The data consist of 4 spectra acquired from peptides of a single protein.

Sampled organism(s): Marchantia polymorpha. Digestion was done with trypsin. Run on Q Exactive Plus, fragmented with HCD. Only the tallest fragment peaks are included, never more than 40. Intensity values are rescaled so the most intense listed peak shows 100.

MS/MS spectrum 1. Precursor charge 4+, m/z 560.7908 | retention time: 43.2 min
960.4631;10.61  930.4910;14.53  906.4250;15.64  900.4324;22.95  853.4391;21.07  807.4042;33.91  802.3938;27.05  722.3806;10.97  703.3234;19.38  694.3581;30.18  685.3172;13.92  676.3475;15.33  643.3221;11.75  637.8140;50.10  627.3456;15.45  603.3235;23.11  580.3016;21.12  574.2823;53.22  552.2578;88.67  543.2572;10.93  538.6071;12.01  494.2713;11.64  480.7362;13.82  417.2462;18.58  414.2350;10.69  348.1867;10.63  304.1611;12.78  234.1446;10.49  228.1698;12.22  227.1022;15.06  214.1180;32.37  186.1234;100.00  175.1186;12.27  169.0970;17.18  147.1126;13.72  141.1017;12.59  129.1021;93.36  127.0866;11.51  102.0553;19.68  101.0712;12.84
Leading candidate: NVVKGEPEIDTQKVEPENSK (almost certain, 99%)
Assignments: [(186.12, "a2"), (129.10, "y1-H2O"), (574.28, "y5"), (637.81, "y11++"), (807.40, "y14++"), (214.12, "b2"), (694.36, "y12++"), (802.39, "y7"), (900.43, "y16++"), (580.30, "y10++"), (853.44, "b8"), (102.06, "imm. E"), (703.32, "y6"), (627.35, "b6"), (676.35, "y18+++"), (227.10, "int EP"), (930.49, "y8"), (685.32, "y6-H2O"), (147.11, "y1"), (101.07, "imm. Q"), (228.17, "int VK"), (538.61, "y14+++"), (643.32, "y17+++"), (414.24, "int VKGE"), (348.19, "y3"), (234.14, "y2")]

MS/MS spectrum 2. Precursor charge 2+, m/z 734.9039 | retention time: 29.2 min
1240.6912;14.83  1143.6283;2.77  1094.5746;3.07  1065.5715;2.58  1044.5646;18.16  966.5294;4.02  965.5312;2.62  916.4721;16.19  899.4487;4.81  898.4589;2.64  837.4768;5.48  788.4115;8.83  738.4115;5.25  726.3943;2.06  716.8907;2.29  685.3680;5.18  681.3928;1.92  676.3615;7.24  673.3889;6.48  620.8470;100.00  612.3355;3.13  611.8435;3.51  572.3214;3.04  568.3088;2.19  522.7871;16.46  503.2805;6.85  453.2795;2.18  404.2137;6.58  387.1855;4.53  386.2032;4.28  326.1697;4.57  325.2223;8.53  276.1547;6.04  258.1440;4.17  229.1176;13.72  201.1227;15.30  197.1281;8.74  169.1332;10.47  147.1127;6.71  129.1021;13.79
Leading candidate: VEPVKQDAVVQEK (almost certain, 99%)
Assignments: [(620.85, "y11++"), (1044.56, "y9"), (522.79, "y9++"), (916.47, "y8"), (201.12, "a2"), (1240.69, "y11"), (129.10, "y1-H2O"), (229.12, "b2"), (169.13, "int PV-CO"), (788.41, "y7"), (197.13, "int PV"), (325.22, "int PVK"), (676.36, "y12-H2O++"), (503.28, "y4"), (147.11, "y1"), (404.21, "y3"), (673.39, "y6"), (276.15, "y2"), (685.37, "y12++"), (899.45, "y8-NH3"), (326.17, "b3"), (387.19, "y3-NH3"), (386.20, "y3-H2O"), (258.14, "y2-H2O"), (966.53, "b9"), (611.84, "y11-H2O++"), (612.34, "y11-NH3++"), (572.32, "y10++"), (1143.63, "y10"), (898.46, "y8-H2O"), (568.31, "int PVKQD"), (453.28, "int PVKQ"), (726.39, "parent-NH3++"), (681.39, "b6")]

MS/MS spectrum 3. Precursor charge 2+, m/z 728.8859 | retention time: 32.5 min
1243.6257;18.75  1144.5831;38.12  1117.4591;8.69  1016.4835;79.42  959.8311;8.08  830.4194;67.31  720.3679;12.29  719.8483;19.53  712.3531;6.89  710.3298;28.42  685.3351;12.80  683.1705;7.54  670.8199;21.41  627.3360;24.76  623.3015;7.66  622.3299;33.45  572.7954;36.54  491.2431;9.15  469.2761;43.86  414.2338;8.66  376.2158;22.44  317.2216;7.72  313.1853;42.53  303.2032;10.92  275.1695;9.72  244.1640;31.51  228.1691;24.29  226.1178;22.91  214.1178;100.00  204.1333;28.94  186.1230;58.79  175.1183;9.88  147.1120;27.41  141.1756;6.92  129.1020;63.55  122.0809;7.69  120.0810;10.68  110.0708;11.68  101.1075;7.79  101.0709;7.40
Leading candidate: NVVKGEPEIDTQK (almost certain, 99%)
Assignments: [(214.12, "b2"), (1016.48, "y9"), (830.42, "y7"), (129.10, "y1-H2O"), (186.12, "a2"), (313.19, "b3"), (1144.58, "y10"), (572.80, "y10++"), (622.33, "y11++"), (147.11, "y1"), (627.34, "b6"), (228.17, "int VK"), (376.22, "y3"), (720.37, "parent-NH3++"), (275.17, "y2"), (491.24, "y4"), (414.23, "int VKGE"), (101.11, "imm. K"), (101.07, "imm. Q")]

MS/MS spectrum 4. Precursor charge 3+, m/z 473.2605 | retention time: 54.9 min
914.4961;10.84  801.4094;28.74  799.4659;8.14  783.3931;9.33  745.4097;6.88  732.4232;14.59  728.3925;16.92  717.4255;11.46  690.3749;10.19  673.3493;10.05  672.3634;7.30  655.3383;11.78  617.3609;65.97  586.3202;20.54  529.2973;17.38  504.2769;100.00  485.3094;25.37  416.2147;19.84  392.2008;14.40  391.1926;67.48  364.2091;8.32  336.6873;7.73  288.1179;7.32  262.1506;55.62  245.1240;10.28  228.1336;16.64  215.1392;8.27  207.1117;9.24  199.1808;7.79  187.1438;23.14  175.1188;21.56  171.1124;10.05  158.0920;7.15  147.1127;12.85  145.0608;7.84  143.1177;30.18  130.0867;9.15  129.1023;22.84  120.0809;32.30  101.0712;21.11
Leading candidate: KTDALGSQLLESR (almost certain, 99%)
Assignments: [(504.28, "y4"), (391.19, "y3"), (617.36, "y5"), (262.15, "y2"), (143.12, "int LG-CO"), (801.41, "b8"), (175.12, "y1"), (101.07, "imm. Q"), (586.32, "b6"), (416.21, "b4"), (529.30, "b5"), (728.39, "y6-NH3"), (392.20, "b8-H2O++"), (655.34, "b7-H2O"), (914.50, "b9"), (245.12, "y2-NH3"), (171.11, "int LG"), (673.35, "b7"), (783.39, "b8-H2O"), (364.21, "y6-H2O++"), (145.06, "int GS"), (288.12, "int TDA"), (158.09, "y1-NH3")]

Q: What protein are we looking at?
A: CS domain-containing protein (AXG93_4697s1080, A0A176VQ92).

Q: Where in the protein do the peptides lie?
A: KTDALGSQLLESR (78-90), VEPVKQDAVVQEK (125-137), NVVKGEPEIDTQK (273-285), NVVKGEPEIDTQKVEPENSK (273-292).

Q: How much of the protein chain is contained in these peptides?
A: 13% (46 of 348 residues).